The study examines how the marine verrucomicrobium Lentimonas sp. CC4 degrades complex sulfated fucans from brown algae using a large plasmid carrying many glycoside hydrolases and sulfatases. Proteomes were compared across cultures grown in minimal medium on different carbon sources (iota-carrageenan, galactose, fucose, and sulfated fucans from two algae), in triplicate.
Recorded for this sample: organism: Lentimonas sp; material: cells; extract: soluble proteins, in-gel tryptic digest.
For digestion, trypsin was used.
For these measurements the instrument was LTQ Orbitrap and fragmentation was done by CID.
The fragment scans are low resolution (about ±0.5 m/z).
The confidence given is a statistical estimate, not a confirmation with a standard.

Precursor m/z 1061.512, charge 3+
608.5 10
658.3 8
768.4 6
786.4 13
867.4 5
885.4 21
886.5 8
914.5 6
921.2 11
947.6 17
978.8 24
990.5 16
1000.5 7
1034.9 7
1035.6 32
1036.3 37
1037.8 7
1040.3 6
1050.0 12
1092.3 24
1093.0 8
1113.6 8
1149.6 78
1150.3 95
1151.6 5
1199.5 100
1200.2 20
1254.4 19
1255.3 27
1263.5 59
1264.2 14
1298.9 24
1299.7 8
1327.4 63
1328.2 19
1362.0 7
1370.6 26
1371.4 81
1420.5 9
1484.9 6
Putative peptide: ITEVSGAQVDIN[Deamidated]DEGQVLIFATDKESMDR at M+1 (confidence 60%) or ITEVSGAQVDINDEGQ[Deamidated]VLIFATDKESMDR at M+1 (confidence 20%) or anything else (confidence 20%)
Fragment matches for the first candidate: y10 1199.5, y18²⁺ 1034.9, y25²⁺ 1370.6, b7 658.3, b8 786.4, b9 885.4, b10 1000.5, b11 1113.6, b22²⁺ 1151.6, b8-H2O 768.4, b9-H2O 867.4, b21-H2O²⁺ 1092.3, b9 iso1 886.5